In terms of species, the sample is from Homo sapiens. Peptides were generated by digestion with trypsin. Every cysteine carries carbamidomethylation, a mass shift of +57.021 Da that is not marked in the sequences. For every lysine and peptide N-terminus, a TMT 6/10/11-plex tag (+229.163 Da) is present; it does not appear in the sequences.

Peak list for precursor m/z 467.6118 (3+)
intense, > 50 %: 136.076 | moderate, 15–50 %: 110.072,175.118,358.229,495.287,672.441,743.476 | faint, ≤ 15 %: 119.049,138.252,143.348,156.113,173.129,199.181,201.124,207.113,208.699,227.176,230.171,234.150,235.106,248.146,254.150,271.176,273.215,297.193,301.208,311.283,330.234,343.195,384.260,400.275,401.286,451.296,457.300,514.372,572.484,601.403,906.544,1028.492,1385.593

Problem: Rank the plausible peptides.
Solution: AGHYAASIIIR (99%)

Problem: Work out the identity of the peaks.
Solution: 175.12 is y1, 401.29 is y3, 514.37 is y4, 601.40 is y5, 672.44 is y6, 743.48 is y7, 906.54 is y8, 301.21 is b1, 358.23 is b2, 495.29 is b3, 248.15 is b3 2+, 271.18 is y2-NH3, 384.26 is y3-NH3, 273.22 is a1, 330.23 is a2, 173.13 is internal-SI-CO, 199.18 is internal-II-CO, 201.12 is internal-SI, 207.11 is internal-YA-CO, 227.18 is internal-II, 235.11 is internal-YA, 343.20 is internal-AASI, 110.07 is imm(H), 136.08 is imm(Y), 230.17 is tag ion

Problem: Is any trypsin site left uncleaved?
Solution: None.